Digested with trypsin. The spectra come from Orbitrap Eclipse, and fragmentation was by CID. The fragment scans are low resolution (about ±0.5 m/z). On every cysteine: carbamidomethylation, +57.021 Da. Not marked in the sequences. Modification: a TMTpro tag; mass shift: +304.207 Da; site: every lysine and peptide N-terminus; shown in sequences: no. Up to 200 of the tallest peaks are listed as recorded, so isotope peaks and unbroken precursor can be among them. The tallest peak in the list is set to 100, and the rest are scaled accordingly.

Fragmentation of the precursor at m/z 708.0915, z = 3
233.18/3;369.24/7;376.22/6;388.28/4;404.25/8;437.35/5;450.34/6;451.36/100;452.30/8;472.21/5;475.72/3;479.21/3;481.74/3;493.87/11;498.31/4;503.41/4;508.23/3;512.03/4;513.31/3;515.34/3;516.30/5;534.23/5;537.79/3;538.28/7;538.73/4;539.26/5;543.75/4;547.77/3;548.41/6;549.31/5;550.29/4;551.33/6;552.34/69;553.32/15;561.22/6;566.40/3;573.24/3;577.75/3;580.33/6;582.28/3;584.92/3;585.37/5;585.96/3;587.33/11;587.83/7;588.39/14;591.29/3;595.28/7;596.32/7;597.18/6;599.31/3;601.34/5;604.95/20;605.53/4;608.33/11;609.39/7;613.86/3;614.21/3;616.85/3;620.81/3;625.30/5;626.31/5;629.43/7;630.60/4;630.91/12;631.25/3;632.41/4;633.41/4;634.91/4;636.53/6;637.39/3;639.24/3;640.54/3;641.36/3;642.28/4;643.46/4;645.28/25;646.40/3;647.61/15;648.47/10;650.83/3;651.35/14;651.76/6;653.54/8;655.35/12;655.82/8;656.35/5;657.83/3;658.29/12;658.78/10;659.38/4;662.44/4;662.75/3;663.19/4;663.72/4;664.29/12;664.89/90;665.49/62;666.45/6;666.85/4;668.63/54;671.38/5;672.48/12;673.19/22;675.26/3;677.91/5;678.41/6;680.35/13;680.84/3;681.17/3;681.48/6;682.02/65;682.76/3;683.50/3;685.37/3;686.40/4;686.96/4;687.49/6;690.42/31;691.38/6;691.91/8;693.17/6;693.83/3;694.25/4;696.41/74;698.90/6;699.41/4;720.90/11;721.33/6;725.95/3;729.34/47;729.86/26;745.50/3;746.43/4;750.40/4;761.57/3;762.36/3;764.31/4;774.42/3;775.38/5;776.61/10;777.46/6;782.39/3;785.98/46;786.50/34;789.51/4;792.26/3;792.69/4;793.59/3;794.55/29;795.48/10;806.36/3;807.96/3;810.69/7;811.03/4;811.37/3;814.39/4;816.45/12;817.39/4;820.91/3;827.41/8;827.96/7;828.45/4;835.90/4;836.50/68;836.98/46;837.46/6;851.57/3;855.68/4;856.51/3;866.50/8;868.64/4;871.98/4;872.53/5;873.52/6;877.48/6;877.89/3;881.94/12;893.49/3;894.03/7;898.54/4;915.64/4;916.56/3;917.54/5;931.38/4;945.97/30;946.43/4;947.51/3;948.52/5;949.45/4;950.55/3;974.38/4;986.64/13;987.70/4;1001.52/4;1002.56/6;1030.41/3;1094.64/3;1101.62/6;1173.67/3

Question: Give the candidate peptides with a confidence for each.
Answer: VVELAGLDNLELTK
Confidence: 0.99

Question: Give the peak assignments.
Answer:
451.36: y1
664.89: b10++
552.34: y2
836.50: b13++
665.49: y3
729.34: b11++
785.98: b12++
794.55: y4
553.32: y2 iso1
986.64: b7
816.45: b5
493.87: b7++
608.33: b9++
776.61: y4-H2O
795.48: y4 iso1
452.30: y1 iso1
666.45: y3 iso1
632.41: b3
817.39: b5 iso1
987.70: b7 iso1
503.41: b2
745.50: b4

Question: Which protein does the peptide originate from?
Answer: Ribose ABC transporter, periplasmic ribose-binding protein RbsB (KY5_6928, A0A291QKB2), residues 180 to 193.

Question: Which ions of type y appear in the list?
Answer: y1, y2, y3 and y4.